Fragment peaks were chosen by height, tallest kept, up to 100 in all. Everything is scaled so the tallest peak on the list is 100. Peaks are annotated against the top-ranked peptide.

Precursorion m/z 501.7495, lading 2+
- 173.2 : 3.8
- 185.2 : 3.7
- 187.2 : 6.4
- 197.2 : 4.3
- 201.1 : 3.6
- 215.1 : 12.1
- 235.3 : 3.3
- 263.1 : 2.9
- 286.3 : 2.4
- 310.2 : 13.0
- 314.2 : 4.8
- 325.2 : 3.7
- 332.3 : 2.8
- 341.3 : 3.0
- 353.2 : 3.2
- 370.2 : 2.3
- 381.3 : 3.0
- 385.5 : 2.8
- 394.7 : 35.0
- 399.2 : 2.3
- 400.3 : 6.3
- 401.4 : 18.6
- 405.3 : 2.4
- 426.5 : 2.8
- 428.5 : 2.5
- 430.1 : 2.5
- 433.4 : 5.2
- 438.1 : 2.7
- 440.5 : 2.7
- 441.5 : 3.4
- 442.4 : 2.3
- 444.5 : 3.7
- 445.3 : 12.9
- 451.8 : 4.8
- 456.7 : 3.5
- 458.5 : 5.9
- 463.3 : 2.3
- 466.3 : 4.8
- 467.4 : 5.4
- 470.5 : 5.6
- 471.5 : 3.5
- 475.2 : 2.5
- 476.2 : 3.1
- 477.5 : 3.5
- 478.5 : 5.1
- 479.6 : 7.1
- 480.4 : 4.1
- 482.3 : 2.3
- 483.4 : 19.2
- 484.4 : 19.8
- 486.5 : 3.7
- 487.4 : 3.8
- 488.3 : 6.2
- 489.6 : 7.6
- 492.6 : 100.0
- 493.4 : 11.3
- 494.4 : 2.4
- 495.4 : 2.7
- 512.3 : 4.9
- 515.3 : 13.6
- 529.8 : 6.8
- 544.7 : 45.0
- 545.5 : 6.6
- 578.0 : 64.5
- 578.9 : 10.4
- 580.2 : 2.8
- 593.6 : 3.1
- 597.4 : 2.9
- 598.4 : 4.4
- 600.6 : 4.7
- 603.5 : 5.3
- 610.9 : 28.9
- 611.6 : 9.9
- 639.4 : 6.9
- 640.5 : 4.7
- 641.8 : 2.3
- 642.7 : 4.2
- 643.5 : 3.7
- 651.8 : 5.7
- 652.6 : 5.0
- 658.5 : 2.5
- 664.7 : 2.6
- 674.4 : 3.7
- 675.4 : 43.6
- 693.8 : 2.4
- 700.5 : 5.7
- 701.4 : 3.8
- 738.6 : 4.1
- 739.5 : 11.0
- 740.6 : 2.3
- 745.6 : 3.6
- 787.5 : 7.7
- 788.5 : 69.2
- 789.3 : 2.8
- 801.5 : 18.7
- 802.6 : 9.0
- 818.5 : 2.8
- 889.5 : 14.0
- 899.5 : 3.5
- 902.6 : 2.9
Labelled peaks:
185.2: y1
286.3: y2
400.3: y3
515.3: y4
675.4: y5
788.5: y6
394.7: y6^2
889.5: y7
445.3: y7^2
215.1: b2
488.3: b4
818.5: b7
197.2: b2-18
310.2: b3-18
492.6: precursor-18^2
789.3: y6 iso1
Best match: ITLC[+57.0215]DNTR[+10.0083] (0.99)
Modifications: carbamidomethylation on C4 and a heavy SILAC label on R8; Precursor mass error: +0.5 ppm; Protein match: Uncharacterized protein SAV1921 (SAV1921, Q99SW6); Position in protein: 325-332

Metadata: Source species: Staphylococcus aureus subsp. aureus str. Newman. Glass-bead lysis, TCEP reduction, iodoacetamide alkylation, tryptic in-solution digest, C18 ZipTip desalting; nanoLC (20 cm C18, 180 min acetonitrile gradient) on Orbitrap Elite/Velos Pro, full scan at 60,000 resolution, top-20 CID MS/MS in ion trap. The peptides result from digestion with trypsin. Ions fragmented via CID. Fragment masses are of low resolution, good to about 0.5 m/z.